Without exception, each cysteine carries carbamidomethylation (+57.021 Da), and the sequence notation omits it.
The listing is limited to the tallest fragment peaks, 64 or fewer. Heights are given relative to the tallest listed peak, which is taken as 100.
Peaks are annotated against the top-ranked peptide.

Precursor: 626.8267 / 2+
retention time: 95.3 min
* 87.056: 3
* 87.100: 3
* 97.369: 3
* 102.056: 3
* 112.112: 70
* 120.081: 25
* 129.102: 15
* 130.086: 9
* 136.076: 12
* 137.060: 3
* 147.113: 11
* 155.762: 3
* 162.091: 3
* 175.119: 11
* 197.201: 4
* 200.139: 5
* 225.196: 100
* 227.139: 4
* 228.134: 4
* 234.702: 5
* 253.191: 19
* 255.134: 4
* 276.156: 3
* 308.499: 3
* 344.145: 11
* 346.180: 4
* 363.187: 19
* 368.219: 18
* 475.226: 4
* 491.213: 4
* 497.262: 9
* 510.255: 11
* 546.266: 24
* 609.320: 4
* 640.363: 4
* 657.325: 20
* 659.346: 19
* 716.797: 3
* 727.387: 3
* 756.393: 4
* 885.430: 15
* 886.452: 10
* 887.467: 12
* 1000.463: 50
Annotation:
102.056: immonium E
112.112: a1
120.081: immonium F
129.102: y1-H2O
130.086: y1-NH3
147.113: y1
225.196: a2
253.191: b2
276.156: y2
344.145: DEV internal
363.187: y3
368.219: b3
491.213: DEVF internal
497.262: b4
510.255: y4
657.325: y5
756.393: y6
885.430: y7
1000.463: y8
Candidate peptides:
#1 [Delta:H(2)C(2)]-LLDEVFFSEK | 85%
Error: +0.1 ppm | Bond coverage: 8 of 9 | Neutral mass: 1251.639 Da | Order not shown by the fragments: L1-L2

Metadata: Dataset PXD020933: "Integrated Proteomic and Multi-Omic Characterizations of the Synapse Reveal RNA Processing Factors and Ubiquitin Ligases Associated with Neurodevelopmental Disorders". Species listed for the study: Homo sapiens and Mus musculus. Recorded for this sample: strain: hiPSC-derived induced neurons; material: induced neurons; time: 3 weeks; extract: postsynaptic density fraction. Digestion enzyme: trypsin. The instrument was Q Exactive, and the fragmentation method was HCD.